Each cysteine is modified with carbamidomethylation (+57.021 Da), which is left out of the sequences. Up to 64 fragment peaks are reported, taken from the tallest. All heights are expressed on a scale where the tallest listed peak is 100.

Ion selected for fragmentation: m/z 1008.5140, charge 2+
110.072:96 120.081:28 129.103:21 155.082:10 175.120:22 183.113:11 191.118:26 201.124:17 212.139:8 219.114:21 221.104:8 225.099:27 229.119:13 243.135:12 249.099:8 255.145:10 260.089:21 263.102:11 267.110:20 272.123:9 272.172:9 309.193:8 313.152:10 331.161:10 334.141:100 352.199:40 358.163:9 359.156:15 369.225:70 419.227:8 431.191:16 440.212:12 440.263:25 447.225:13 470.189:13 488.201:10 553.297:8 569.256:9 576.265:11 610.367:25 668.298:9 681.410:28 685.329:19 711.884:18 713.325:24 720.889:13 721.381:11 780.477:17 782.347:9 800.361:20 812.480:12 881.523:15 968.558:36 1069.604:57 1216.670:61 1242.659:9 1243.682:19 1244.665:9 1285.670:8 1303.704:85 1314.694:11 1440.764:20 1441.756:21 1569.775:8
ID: AFDLEHSFTSTVAGLAPPR
ID confidence: 99%
Runners-up: none found
Mods: none
Calculated mass: 2015.0112 Da
Error: +1.1 ppm
Backbone bonds with an ion: 16 of 18
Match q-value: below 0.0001
Protein's organism: Neurospora crassa
Matched peaks: 110.072 is H immonium | 120.081 is F immonium | 175.120 is y1 | 183.113 is TV-18 internal | 191.118 is a2 | 201.124 is TV internal | 219.114 is b2 | 225.099 is HS internal | 229.119 is DL internal | 243.135 is LE internal | 249.099 is EH-18 internal | 255.145 is y2-17 | 263.102 is FD internal | 267.110 is EH internal | 272.172 is y2 | 334.141 is b3 | 352.199 is y3-17 | 358.163 is DLE internal | 369.225 is y3 | 419.227 is a4 | 440.263 is y4 | 447.225 is b4 | 576.265 is b5 | 610.367 is y6 | 681.410 is y7 | 685.329 is a6 | 711.884 is y14-18^2 | 713.325 is b6 | 720.889 is y14^2 | 780.477 is y8 | 782.347 is b7-18 | 800.361 is b7 | 881.523 is y9 | 968.558 is y10 | 1069.604 is y11 | 1216.670 is y12 | 1303.704 is y13 | 1440.764 is y14 | 1441.756 is y14 iso1

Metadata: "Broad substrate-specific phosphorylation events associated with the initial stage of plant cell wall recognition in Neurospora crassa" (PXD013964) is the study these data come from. Species: Neurospora crassa. Proteolysis: trypsin. Acquired on Q Exactive.